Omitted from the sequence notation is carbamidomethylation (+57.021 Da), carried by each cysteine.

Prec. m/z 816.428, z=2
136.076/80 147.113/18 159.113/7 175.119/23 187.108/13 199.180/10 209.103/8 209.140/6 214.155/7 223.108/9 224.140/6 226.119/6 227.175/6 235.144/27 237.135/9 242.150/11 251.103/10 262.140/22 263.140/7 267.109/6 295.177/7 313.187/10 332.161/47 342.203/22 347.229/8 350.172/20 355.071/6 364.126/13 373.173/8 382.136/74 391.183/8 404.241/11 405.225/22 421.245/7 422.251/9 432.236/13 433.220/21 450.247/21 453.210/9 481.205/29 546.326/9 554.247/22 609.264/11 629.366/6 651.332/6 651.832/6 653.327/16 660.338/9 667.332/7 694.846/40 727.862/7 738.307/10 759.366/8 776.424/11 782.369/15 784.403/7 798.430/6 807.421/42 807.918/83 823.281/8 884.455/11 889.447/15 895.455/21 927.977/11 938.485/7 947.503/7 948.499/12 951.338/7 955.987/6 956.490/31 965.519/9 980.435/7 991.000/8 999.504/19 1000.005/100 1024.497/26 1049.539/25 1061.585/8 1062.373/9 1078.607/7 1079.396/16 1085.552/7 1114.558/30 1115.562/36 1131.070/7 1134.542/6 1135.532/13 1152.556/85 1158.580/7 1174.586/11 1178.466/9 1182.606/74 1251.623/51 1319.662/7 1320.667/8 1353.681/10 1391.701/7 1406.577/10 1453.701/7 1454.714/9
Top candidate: QLAHPFSLAIYEDK - 99%
Mods: none
Chemical formula: C76H114N18O22
Explained intensity: 36%
Bond coverage: 10 of 13
Measured neutral mass: 1630.841 Da
Order not fixed by the main ion series: Q1-L2, S7-A9
Identified fragments:
807.918,parent-NH3 2+
136.076,imm. Y
1182.606,y10
332.161,internal PFS
807.421,parent-H2O 2+
554.247,y4
262.140,y2
433.220,b4-NH3
450.247,b4
147.113,y1
432.236,b4-H2O
948.499,b9-NH3
242.150,b2
313.187,b3
1353.681,b12-NH3
422.251,a4
965.519,b9
660.338,y11 2+
1061.585,b10-NH3
373.173,y3-H2O
1320.667,y11 isotope
391.183,y3
214.155,a2
667.332,y5
938.485,y8
295.177,b3-H2O
1319.662,y11
1078.607,b10
947.503,b9-H2O
1085.552,y9
651.832,y11-H2O 2+ isotope
629.366,internal PFSLAI
224.140,b2-H2O
651.332,y11-H2O 2+

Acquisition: Derived from Cricetulus griseus. Sample conditions: strain: CHO-K1GS (non-antibody producing); material: cell pellet; medium: CD FortiCHO with 4 mM L-glutamine; treatment: cycloheximide before harvest; dose: 100 µg/ml for 5 min; time: 96 h (exponential phase). Digested with trypsin. Run on Orbitrap Eclipse, fragmented with HCD.